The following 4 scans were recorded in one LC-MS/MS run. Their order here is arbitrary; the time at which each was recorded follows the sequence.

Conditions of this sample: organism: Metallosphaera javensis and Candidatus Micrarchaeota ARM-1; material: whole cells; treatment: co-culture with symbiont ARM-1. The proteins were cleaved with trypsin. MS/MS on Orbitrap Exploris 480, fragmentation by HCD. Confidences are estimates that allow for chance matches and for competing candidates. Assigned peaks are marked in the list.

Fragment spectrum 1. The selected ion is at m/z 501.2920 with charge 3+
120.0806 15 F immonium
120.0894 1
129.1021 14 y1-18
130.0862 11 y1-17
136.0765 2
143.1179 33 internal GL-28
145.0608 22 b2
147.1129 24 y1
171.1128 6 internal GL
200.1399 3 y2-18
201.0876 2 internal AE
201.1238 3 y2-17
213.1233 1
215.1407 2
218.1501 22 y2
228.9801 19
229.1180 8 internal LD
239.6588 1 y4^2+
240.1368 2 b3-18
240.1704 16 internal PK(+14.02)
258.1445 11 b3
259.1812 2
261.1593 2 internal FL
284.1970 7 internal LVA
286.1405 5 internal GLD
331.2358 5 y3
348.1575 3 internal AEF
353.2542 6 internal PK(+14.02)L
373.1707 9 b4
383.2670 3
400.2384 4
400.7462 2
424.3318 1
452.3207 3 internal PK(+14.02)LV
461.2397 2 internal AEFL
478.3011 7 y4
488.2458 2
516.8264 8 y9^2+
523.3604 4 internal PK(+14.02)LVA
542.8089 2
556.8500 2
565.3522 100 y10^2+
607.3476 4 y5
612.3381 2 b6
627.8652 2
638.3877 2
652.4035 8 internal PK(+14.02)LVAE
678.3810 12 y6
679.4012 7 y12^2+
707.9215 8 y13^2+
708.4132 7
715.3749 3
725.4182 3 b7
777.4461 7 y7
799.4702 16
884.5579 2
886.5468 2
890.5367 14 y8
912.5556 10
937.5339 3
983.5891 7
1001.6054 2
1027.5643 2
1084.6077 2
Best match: SGLDPK(+14.02)LVAEFLAK [90%]
Retention time: 66.6 min

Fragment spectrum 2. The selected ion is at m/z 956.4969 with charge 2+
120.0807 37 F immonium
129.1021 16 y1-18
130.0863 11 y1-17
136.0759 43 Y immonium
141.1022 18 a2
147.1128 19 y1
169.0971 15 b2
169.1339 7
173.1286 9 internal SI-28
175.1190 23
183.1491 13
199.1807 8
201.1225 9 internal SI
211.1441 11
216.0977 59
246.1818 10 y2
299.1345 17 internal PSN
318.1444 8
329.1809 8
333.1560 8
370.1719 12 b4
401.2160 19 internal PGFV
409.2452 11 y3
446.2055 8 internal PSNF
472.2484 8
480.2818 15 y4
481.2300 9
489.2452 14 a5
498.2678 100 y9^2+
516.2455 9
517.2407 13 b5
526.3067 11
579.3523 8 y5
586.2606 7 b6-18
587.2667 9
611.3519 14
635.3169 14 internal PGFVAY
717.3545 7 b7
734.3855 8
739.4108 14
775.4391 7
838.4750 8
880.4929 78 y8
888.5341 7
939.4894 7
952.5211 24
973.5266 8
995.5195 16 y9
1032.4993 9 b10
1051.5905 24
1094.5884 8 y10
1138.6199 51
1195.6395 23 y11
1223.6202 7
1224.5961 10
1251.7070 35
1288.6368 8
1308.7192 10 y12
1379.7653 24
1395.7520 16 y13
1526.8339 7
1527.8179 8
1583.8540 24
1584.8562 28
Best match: APSNFSITVDPGFVAYVK [99%]
Retention time: 70.1 min

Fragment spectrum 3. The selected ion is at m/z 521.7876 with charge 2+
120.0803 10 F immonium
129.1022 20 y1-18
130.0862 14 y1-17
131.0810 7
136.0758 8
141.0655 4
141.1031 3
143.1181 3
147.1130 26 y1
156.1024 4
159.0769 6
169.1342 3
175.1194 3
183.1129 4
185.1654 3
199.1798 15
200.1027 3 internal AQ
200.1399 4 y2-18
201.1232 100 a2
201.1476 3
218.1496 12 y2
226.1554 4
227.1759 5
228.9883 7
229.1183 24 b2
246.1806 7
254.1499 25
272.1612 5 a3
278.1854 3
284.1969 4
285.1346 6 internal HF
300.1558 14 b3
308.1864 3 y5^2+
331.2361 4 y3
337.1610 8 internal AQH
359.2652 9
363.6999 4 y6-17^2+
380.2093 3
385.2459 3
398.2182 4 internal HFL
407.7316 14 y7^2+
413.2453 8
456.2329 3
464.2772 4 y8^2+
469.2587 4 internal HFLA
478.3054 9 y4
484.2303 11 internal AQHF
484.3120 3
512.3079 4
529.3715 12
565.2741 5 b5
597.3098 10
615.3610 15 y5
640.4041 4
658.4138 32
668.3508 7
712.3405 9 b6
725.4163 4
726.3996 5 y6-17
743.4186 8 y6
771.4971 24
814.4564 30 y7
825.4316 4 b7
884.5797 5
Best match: DIAQHFLAK [99%]
Retention time: 56.4 min

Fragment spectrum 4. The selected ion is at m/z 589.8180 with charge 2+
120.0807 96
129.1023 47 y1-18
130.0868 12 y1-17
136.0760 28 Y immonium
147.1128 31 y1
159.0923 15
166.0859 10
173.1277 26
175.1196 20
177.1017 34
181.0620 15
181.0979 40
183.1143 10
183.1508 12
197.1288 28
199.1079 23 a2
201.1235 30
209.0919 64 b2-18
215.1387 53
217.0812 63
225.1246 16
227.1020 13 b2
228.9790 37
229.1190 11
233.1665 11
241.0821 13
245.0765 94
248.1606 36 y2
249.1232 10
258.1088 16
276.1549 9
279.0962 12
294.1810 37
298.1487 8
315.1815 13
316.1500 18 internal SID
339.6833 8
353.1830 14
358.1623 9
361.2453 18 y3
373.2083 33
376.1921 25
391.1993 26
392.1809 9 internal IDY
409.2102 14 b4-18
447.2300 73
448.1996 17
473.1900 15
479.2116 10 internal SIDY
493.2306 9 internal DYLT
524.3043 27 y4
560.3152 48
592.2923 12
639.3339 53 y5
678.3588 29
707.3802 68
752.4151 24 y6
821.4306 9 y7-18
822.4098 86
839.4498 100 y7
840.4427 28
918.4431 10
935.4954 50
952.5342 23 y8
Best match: EPISIDYLTK [99%]
Retention time: 52.3 min